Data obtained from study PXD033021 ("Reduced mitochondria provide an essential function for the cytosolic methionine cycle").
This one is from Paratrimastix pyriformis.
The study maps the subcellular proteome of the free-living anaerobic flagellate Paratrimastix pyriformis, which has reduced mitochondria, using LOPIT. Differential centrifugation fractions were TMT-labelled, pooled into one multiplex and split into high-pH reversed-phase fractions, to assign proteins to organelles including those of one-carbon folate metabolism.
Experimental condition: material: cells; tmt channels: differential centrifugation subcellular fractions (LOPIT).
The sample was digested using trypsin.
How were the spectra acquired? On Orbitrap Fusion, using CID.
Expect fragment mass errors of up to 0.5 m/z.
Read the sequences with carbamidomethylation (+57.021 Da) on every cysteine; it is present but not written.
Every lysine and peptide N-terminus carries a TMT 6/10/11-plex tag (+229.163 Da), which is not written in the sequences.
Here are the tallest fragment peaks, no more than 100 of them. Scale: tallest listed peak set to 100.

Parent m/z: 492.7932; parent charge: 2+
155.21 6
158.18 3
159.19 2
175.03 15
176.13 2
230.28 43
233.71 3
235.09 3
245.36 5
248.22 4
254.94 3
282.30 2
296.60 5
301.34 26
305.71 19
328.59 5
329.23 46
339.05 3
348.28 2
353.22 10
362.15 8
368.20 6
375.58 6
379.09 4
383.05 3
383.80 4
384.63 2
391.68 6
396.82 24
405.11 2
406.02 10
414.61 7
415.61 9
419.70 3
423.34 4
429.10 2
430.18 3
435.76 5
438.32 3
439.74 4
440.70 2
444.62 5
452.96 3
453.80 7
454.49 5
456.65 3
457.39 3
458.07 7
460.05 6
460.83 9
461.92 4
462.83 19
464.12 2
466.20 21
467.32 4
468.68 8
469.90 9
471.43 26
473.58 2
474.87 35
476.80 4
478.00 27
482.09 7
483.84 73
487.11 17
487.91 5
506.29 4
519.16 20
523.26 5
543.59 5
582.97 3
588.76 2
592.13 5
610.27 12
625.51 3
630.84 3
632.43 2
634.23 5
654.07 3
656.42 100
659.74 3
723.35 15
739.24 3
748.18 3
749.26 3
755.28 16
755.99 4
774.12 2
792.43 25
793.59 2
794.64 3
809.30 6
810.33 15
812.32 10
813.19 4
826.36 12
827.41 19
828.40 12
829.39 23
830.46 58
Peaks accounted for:
| m/z | ion |
|---|---|
| 175.03 | y1 |
| 305.71 | b4++ |
| 329.23 | b1 |
| 438.32 | a2 |
| 466.20 | b2 |
| 467.32 | b2 13C |
| 483.84 | parent-H2O++ |
| 519.16 | y5 |
| 523.26 | b3 |
| 610.27 | b4 |
| 656.42 | y6 |
| 723.35 | b5 |
| 792.43 | b6-H2O |
| 793.59 | b6-H2O 13C |
| 810.33 | b6 |
Call: VHGSLSR
Confidence in the match: 0.95
Chemical formula: C39[13C]4H74N13[15N]O12 | Monoisotopic mass: 983.5715 Da | Mass error: +0.3 ppm | Explained intensity: 36% | Backbone bonds with an ion: 6 of 6 | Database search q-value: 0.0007 | Organism: Paratrimastix pyriformis | Precursor neutral mass: 983.572 Da